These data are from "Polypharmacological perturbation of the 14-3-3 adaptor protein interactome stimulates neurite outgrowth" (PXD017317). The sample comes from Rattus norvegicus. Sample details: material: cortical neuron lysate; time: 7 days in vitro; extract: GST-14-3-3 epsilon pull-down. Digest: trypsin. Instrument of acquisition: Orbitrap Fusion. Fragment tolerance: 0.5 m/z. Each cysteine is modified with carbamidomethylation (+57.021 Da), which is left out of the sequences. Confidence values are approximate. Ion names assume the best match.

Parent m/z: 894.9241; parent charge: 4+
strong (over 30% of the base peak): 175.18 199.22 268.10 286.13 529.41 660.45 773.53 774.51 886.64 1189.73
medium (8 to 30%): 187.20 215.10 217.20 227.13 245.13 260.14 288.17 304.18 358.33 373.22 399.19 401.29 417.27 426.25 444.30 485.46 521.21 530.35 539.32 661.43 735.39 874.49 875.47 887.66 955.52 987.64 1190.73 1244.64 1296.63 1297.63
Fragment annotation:
mz,ion
175.18,y1 +R
373.22,y3 +VV
187.20,y3^2
735.39,y6 +SCD
955.52,y8 +GY
1296.63,y11 +PED
260.14,b3 +SDG
1244.64,b11
1189.73,b21^2
399.19,b4-17
1297.63,y11 iso1
Candidate: SDGRDVQLEEDPDLQLPFLLPEDGYSCDVVR
ID confidence: 90%
Modifications: only the fixed ones | Chemical formula: C154H238N40O56S | Neutral mass: 3575.667 Da | Stretches of unproven order: S1-G3, R4-D11, P12-L20, E22-D23, G24-Y25, S26-D28